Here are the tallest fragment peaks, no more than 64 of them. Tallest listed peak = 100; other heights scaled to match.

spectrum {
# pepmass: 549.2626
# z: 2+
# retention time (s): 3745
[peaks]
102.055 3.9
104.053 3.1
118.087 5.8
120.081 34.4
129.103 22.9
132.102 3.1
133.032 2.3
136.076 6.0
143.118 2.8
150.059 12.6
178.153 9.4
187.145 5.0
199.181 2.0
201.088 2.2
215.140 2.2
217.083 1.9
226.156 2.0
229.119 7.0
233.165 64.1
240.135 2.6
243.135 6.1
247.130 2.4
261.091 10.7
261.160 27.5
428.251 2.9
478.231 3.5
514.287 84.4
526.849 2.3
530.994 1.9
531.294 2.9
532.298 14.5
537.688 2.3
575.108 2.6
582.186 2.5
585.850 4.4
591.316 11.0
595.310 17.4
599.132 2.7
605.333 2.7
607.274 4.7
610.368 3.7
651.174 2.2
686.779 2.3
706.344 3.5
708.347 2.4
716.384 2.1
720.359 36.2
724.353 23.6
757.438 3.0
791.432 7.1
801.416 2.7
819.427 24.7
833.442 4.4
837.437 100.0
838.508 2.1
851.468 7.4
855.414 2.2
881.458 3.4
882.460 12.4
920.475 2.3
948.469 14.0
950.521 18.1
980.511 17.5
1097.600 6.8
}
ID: KLSEFDVEM [98%]
PTMs: none
Theoretical neutral mass: 1096.5111 Da
Share of listed intensity explained: 22%
Backbone bonds with an ion: 4 of 8
From protein: Thimet oligopeptidase (THOP1, P52888)
Position in protein: 104-112
Marked peaks:
m/z 150.059: y1
m/z 605.333: b5
m/z 720.359: b6
m/z 819.427: b7
m/z 948.469: b8
m/z 261.091: y2-H2O
m/z 801.416: b7-H2O
m/z 791.432: a7
m/z 920.475: a8
m/z 102.055: immonium E
m/z 104.053: immonium M
m/z 120.081: immonium F

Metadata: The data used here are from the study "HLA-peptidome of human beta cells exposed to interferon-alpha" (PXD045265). Biological source: Homo sapiens. Sample details: strain: ECN90 beta-cell line; material: pancreatic beta cells; treatment: interferon-alpha; fraction: odd HPLC fractions pool. The peptides under study were measured in the absence of a protease digestion step. For these measurements the instrument was Q Exactive HF.